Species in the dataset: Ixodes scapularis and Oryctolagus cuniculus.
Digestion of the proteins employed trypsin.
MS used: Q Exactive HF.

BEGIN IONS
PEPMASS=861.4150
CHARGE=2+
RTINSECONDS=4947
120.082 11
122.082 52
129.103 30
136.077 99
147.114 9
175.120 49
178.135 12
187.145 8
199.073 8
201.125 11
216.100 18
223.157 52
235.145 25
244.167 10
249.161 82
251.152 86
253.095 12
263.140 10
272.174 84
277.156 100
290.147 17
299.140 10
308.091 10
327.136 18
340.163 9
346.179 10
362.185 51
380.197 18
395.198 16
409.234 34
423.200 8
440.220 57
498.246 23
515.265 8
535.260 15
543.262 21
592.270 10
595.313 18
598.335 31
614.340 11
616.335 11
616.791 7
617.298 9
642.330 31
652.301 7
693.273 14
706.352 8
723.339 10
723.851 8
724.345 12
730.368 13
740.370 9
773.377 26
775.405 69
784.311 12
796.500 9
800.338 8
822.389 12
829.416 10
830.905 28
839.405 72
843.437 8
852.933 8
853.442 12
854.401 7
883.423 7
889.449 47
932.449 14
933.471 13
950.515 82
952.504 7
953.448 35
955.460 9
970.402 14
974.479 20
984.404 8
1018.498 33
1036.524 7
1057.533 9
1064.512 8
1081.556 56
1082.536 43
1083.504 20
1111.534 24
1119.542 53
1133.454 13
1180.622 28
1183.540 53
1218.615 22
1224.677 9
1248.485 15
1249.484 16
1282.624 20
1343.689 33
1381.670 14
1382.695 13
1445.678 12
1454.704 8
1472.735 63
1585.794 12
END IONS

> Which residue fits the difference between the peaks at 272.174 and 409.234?
The observed gap, 137.060, agrees with the residue mass of histidine (H), 137.059.

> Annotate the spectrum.
277.16: b2, 136.08: immonium Y, 272.17: y2, 249.16: a2, 839.41: y6, 775.41: y6-CH4SO, 440.22: b3, 1183.54: y9, 1119.54: y9-CH4SO, 175.12: y1, 889.45: y7-CH4SO, 953.45: y7, 409.23: y3, 1018.50: y8-CH4SO, 1218.62: y10-CH4SO, 595.31: y4, 1381.67: y11-CH4SO, 1445.68: y11, 829.42: p-CH4SO++, 723.34: y11++, 592.27: y9++, 883.42: b7

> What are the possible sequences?
LYYVTENPM[Oxidation]WHPR
Estimated probability: 99%
Close rivals: none

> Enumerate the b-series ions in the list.
b2, b3 and b7.

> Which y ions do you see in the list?
y1, y2, y3, y4, y6, y7, y9 and y11.